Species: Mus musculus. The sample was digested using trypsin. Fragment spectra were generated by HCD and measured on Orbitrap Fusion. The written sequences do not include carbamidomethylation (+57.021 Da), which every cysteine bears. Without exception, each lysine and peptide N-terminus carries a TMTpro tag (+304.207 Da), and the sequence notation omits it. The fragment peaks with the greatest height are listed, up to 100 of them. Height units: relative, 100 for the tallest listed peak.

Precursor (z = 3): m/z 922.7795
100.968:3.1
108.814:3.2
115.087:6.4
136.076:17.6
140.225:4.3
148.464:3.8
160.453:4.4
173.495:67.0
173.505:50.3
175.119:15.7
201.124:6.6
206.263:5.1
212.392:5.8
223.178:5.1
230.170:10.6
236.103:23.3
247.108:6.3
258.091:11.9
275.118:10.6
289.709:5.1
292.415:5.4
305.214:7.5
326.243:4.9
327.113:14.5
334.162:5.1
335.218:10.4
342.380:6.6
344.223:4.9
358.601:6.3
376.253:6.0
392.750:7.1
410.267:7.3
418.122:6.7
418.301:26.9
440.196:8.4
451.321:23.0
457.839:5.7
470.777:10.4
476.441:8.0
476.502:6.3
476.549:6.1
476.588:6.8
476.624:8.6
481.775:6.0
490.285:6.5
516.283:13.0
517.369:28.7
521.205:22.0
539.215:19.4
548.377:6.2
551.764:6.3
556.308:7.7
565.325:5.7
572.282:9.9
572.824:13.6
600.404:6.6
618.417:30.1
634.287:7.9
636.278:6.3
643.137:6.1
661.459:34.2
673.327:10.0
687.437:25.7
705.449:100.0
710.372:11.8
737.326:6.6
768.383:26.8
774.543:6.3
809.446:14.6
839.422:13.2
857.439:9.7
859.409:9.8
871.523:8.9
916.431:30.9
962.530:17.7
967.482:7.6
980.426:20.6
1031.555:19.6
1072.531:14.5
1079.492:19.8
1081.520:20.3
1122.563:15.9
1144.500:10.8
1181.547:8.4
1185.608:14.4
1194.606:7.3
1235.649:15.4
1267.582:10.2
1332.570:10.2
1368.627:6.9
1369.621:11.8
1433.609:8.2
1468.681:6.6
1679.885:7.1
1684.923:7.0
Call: LVTSPCCIVTSTYGWTANM[Oxidation]ER
Confidence: 99%
PTMs: oxidation on M19; Chemical formula: C112[13C]7H189N29[15N]2O38S3; Theoretical neutral mass: 2765.3147 Da; Precursor mass error: +0.7 ppm; Share of listed intensity explained: 35%; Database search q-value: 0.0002; From protein: Heat shock protein HSP 90-alpha (Hsp90aa1, P07901); Position in protein: 593-613; Protein's organism: Mus musculus; Order taken from the database: P5-C6, V9-Y13, G14-W15, A17-E20
Ions assigned: 136.076: imm. Y; 175.119: y1; 305.214: intact tag; 418.122: int. PCC; 418.301: b1; 517.369: b2; 572.282: y5-CH4SO; 600.404: b3-H2O; 618.417: b3; 636.278: y5; 673.327: y6-CH4SO; 687.437: b4-H2O; 705.449: b4; 737.326: y6; 859.409: y7-CH4SO; 916.431: y8-CH4SO; 962.530: b6; 980.426: y8; 1079.492: y9-CH4SO; 1122.563: b7; 1235.649: b8; 1368.627: y12-CH4SO
Another precursor seems to contribute: EFEFSQLPLK (2+, m/z 923.54): 451.321: y1; 661.459: y3; 710.372: b3; 774.543: y4; 857.439: b4; 1072.531: b6; 1185.608: b7